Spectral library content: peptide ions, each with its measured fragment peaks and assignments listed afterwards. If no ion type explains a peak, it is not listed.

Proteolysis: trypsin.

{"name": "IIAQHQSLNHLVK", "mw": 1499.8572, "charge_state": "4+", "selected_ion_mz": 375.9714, "peakList": [[110.072, 100, "Imm-H"], [129.103, 56, "y1-18"], [130.087, 34, "y1-17"], [147.113, 44, "y1"], [173.127, 5, "internal SL-28"], [183.112, 6, "internal SL-18"], [199.180, 51, "a2"], [201.123, 6, "internal SL"], [227.176, 5, "b2"], [246.181, 25, "y2"], [252.110, 5, "internal NH"], [337.162, 6, "internal AQH"], [359.266, 5, "y3"], [365.193, 6, "internal LNH"], [460.768, 5, "y8-18^2"], [538.302, 23, "y9^2"], [810.485, 9, "y7"], [921.510, 5, "y8-17"], [938.550, 5, "y8"], [1075.608, 6, "y9"]]}
How sure: 0.99

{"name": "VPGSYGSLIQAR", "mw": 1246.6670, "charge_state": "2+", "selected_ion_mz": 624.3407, "peakList": [[127.087, 8, "internal PG-28"], [136.076, 13, "Imm-Y"], [155.081, 25, "internal PG"], [169.134, 20, "a2"], [175.119, 11, "y1"], [197.129, 12, "b2"], [224.103, 6, "internal PGS-18"], [242.113, 27, "internal PGS"], [246.156, 8, "y2"], [254.150, 8, "b3"], [341.182, 8, "b4"], [374.214, 14, "y3"], [405.176, 8, "internal PGSY"], [487.300, 17, "y4"], [565.801, 14, "y11-18^2"], [574.807, 100, "y11^2"], [600.381, 11, "y5"], [687.415, 15, "y6"], [744.436, 56, "y7"], [907.502, 27, "y8"], [994.534, 16, "y9"], [1051.554, 39, "y10"]]}
How sure: 0.99